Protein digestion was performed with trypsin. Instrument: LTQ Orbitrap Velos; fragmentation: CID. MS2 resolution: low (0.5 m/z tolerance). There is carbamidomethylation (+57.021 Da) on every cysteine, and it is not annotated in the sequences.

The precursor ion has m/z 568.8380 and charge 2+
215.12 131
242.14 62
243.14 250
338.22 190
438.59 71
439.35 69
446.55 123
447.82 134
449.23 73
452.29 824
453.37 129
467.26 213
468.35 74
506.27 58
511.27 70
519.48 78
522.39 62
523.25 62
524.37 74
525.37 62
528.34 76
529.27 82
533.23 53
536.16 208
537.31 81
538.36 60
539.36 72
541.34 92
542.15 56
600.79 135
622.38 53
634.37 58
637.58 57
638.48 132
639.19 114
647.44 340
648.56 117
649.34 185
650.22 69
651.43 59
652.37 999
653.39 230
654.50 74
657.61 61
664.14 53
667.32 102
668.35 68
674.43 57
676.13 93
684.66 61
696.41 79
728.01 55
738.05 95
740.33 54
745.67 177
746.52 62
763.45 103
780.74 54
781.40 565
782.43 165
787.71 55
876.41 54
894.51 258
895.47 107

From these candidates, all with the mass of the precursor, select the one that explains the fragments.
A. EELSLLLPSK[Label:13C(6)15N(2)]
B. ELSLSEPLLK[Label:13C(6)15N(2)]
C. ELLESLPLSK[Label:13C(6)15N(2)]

C. Ion matches (b and y): 4 for A, 3 for B and 7 for C.

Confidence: 99%
Fragment matches:
215.12 a2
242.14 y2
243.14 b2
338.22 b3-H2O or y3-NH3
447.82 y8++
452.29 y4
453.37 y4 M+1
467.26 b4-H2O
468.35 b4-H2O M+1
634.37 y6-H2O
652.37 y6
653.39 y6 M+1
667.32 b6-H2O
763.45 y7-H2O
781.40 y7
782.43 b7
876.41 y8-H2O
894.51 y8